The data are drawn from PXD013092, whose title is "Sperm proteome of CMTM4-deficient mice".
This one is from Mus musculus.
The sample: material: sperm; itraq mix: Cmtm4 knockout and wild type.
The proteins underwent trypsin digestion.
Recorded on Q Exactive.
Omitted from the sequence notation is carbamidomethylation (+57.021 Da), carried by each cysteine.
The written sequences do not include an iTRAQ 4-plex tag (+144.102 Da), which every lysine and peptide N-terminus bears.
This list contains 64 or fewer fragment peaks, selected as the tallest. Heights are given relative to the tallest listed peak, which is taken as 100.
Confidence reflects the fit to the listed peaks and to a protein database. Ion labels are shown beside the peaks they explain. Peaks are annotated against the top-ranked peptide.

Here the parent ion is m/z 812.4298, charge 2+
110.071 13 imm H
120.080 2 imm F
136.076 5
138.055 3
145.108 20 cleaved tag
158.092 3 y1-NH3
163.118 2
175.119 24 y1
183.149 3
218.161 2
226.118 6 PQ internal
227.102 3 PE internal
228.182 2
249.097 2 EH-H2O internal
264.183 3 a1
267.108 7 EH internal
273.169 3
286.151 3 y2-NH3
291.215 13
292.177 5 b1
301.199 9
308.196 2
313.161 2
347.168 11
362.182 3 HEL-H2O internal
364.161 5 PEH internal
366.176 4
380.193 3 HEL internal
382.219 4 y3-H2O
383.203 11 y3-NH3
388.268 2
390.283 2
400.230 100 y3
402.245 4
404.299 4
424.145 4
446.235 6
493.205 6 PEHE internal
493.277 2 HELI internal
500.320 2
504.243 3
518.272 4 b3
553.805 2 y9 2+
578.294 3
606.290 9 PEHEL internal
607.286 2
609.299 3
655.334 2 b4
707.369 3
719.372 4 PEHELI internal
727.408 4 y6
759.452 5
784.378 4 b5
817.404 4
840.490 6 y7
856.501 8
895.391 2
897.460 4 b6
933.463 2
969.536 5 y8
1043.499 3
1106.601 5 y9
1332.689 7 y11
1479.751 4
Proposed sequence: FPEHELIVDPQR
Certainty: very strong, 99%
Molecular formula: C71[13C]3H114N19[15N]O21
Theoretical neutral mass: 1622.8538 Da
Error: -5.4 ppm
Bond coverage: 7 of 11
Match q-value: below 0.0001
Order not fixed by the main ion series: P2-E3, I7-D9, P10-Q11